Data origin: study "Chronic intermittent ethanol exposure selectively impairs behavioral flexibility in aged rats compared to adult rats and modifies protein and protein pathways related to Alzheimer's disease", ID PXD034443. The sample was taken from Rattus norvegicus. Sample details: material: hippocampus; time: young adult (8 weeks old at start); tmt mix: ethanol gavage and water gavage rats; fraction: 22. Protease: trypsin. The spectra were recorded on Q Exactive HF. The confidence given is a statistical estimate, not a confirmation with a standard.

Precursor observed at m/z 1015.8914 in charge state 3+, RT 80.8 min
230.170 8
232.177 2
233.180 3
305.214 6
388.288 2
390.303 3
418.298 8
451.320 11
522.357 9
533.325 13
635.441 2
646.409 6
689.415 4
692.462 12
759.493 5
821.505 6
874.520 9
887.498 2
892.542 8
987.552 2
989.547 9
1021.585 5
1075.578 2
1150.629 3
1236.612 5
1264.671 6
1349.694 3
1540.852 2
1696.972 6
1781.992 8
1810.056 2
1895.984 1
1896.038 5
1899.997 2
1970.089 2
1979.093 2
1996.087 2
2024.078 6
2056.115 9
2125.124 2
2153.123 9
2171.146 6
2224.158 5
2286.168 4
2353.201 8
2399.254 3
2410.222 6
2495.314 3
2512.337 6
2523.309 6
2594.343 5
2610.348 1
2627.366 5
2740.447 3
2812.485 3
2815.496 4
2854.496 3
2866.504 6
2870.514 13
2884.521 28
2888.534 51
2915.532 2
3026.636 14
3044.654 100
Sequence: [TMTpro]-IDLLDDSC[Carbamidomethyl]IK[TMTpro]NEEAEGLAK[TMTpro]
Confidence: almost certain
Alternative assignments: none in contention
Theoretical neutral mass: 3044.6522 Da
Mass error: +0.1 ppm
Explained intensity: 31%
Bonds covered: 18 of 18
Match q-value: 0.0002
Protein's organism: Rattus norvegicus
Neutral mass: 3044.652 Da
Peak identities: {"533.325": "b(2)", "692.462": "y(4)", "451.320": "y(1)", "989.547": "b(6)", "874.520": "b(5)", "522.357": "y(2)", "892.542": "y(6)", "1781.992": "b(10)", "418.298": "b(1)", "646.409": "b(3)", "1696.972": "y(10)", "1264.671": "y(9)", "821.505": "y(5)", "305.214": "tag ion", "1021.585": "y(7)", "759.493": "b(4)", "1236.612": "b(8)", "1896.038": "b(11)", "1150.629": "y(8)", "1349.694": "b(9)", "390.303": "a(1)", "2495.314": "y(17)-H2O", "635.441": "y(3)", "1810.056": "y(11)", "1970.089": "y(12)", "2610.348": "y(18)-H2O"}